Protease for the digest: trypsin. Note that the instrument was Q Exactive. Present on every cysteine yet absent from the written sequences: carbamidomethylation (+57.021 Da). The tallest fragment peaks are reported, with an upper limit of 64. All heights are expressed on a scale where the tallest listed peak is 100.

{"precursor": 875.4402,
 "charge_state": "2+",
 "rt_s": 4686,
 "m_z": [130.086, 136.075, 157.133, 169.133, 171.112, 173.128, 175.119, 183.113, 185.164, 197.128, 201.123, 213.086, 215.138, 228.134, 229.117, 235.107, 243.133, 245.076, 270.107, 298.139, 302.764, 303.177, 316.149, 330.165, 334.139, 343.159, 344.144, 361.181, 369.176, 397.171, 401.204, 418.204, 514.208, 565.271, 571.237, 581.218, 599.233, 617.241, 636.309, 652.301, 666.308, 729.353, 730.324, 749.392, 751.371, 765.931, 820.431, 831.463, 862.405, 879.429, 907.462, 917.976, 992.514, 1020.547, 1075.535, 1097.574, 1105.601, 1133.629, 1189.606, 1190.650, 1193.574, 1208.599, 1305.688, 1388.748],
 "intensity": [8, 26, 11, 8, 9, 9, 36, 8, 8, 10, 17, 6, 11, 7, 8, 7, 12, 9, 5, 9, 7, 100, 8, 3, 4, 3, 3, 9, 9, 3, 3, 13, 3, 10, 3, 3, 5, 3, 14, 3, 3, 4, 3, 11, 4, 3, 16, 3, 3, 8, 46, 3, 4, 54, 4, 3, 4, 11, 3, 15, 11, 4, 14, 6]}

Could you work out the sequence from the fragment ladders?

Given a precursor m/z of 875.4402 and a charge of 2+, the neutral mass equals 1748.866 Da.

y ladder, read from the C-terminal end, beginning with water plus a proton (19.018):
y1 175.119: +156.101 = R
y2 303.177: +128.058 = Q
y3 418.204: +115.027 = D
y4 565.271: +147.067 = F
y5 636.309: +71.038 = A
y6 749.392: +113.083 = L/I
y7 820.431: +71.039 = A
y8 907.462: +87.031 = S
y9 1020.547: +113.085 = L/I
y10 1133.629: +113.082 = L/I
y11 1190.650: +57.021 = G
y12 1305.688: +115.038 = maybe D
From the end of the y ladder to the whole peptide (MH+): 444.19 = a gap (residues unknown)

Series: b; read from: N-terminus; start: a proton (1.007):
b2 201.123: +200.116 = a gap that may be L/I + S, or T + V (this step gives no order)
b3 316.149: +115.026 = D
b(n) 617.241: +301.092 = a gap that may be D + W (this step gives no order)
b(n) 730.324: +113.083 = L/I

Given the precursor mass, the b ion at 316.149 and the y ion at 1305.688 break bonds that are 129.04 apart: E

What the steps support is <200.116>DE<115.038>GLLSALAFDQR; they leave the rest open. L = Leu or Ile.

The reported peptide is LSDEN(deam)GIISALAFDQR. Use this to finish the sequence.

- LS: calculated 200.116, observed 200.116
- N(deam): calculated 115.027, observed 115.038
The whole peptide comes to 1748.858 Da, against 1748.866 measured.

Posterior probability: 99%
Fragment annotation: 303.177 = y2, 1020.547 = y9, 907.462 = y8, 175.119 = y1, 201.123 = b2, 820.431 = y7, 1190.650 = y11, 1305.688 = y12, 636.309 = y5, 418.204 = y3, 749.392 = y6, 1133.629 = y10, 565.271 = y4, 173.128 = a2, 171.112 = GI internal, 298.139 = b3-H2O, 245.076 = DE internal, 316.149 = b3, 183.113 = b2-H2O, 599.233 = b6-H2O, 334.139 = AFD internal, 730.324 = b7, 617.241 = b6